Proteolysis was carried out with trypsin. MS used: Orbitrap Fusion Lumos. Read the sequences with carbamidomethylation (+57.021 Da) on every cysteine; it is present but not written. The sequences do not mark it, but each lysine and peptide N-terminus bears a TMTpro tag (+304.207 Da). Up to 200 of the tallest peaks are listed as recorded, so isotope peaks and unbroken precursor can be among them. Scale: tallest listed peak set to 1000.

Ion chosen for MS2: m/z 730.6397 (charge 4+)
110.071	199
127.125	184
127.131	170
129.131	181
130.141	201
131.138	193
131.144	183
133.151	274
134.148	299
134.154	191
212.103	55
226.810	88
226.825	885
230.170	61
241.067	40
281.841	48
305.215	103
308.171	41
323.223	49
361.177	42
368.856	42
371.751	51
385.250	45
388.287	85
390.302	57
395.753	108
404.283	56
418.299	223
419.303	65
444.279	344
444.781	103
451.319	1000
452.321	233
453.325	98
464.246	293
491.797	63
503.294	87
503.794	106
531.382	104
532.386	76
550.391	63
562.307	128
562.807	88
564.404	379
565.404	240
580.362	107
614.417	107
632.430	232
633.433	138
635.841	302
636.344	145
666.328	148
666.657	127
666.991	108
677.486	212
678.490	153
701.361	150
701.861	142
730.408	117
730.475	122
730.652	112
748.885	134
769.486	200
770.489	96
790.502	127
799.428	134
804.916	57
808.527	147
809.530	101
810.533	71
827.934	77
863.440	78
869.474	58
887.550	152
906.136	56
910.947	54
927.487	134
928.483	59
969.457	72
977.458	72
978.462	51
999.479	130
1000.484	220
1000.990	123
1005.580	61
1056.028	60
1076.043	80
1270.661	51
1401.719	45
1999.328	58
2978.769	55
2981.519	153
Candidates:
- LDEHQPVFMPVGAFCPPLEK	99%
Modifications: only the fixed ones | Mass error: -0.8 ppm | Intensity explained: 50% | Cleavages seen: 11 of 19 | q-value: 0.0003 | Precursor neutral mass: 2918.530 Da
Ion assignments:
110.071,imm(H)
127.125,reporter
127.131,reporter
129.131,reporter
130.141,reporter
131.138,reporter
131.144,reporter
133.151,reporter
134.148,reporter
134.154,reporter
305.215,tag ion
390.302,a1
395.753,y4(2+)
418.299,b1
419.303,b1 M+1
444.279,y5(2+)
444.781,y5(2+) M+1
451.319,y1
452.321,y1 M+1
453.325,y1 M+2
464.246,b5(2+)
562.307,b7(2+)
562.807,b7(2+) M+1
580.362,y2
635.841,b8(2+)
636.344,b8(2+) M+1
701.361,b9(2+)
701.861,b9(2+) M+1
790.502,y4
799.428,b4
827.934,b12(2+)
887.550,y5
927.487,b5
928.483,b5 M+1
1401.719,b9